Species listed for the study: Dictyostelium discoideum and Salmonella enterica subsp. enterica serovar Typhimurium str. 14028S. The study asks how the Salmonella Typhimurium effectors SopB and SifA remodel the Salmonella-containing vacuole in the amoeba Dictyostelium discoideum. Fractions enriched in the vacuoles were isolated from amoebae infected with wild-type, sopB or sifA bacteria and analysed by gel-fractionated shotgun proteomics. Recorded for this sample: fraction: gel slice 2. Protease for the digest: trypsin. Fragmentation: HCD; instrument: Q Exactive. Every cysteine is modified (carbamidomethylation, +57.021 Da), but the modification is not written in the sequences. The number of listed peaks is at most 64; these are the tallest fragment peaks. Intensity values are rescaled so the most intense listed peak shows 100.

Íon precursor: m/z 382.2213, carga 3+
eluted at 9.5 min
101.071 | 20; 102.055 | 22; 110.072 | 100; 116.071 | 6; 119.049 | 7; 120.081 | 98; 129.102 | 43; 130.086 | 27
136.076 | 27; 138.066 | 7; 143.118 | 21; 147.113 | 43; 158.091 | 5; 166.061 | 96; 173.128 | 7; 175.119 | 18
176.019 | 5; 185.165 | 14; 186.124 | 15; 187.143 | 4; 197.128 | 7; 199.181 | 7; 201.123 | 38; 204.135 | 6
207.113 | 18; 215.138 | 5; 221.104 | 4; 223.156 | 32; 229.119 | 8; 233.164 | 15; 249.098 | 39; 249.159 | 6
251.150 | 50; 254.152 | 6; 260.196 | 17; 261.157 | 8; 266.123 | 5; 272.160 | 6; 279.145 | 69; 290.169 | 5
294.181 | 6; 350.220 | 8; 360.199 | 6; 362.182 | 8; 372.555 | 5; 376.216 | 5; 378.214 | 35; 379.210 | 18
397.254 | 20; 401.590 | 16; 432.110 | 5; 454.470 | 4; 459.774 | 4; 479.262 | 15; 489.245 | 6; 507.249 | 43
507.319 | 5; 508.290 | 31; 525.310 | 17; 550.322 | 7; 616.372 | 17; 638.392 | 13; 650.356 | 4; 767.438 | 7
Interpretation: (+27.99)-HIVEIQHIK
Assignment confidence: 0.85
Could also be: anything else 0.15
Mods: formylation on the N-terminus; Calculated monoisotopic mass: 1143.6400 Da; Precursor error: +1.8 ppm; Observed mass: 1143.642 Da
Peak identities:
110.07 → immonium H
166.06 → b1
279.15 → b2
251.15 → a2
147.11 → y1
507.25 → b4
129.10 → y1-H2O
201.12 → internal VE-CO
378.21 → b3
508.29 → y4-NH3
130.09 → y1-NH3
102.06 → immonium E
101.07 → immonium Q
397.25 → y3
379.21 → internal IQH
525.31 → y4
260.20 → y2
479.26 → a4
638.39 → y5
229.12 → internal VE
350.22 → a3
767.44 → y6
138.07 → a1
489.25 → b4-H2O
360.20 → b3-H2O
266.12 → internal QH
376.22 → parent-H2O+++